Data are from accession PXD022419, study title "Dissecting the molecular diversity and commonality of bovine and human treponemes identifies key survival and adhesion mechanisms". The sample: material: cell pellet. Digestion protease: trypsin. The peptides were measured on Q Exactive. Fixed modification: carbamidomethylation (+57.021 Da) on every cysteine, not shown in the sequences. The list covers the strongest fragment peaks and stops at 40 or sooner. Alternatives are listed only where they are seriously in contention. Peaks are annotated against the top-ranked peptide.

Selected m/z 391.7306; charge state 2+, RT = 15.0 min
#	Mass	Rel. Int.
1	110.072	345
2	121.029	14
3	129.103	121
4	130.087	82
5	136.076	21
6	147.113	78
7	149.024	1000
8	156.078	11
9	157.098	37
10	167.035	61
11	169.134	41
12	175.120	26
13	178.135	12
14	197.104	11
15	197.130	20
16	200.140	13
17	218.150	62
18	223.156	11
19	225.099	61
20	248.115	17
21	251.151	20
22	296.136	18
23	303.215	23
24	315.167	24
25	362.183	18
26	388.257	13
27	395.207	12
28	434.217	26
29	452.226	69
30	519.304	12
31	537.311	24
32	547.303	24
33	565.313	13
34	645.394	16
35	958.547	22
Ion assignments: 147.113 is y1 +K | 218.150 is y2 +A | 388.257 is y4 +GI | 645.394 is y7 +SAV | 225.099 is b2 +HS | 296.136 is b3 +A | 395.207 is b4 +V | 452.226 is b5 +G | 565.313 is b6 +I | 129.103 is y1-H2O | 130.087 is y1-NH3 | 200.140 is y2-H2O | 434.217 is b5-H2O | 547.303 is b6-H2O | 197.104 is a2 | 315.167 is internal SAVG | 110.072 is H immonium
Proposed peptide: HSAVGIAK
Estimated confidence: almost certain, 99%
Modified residues: none; Molecular formula: C34H59N11O10; Explained intensity: 42%; Bond coverage: 7 of 7; Protein: Methyl-accepting chemotaxis protein (HMPREF9195_00846, A0AA87NRC0); Residues the ladder does not order: none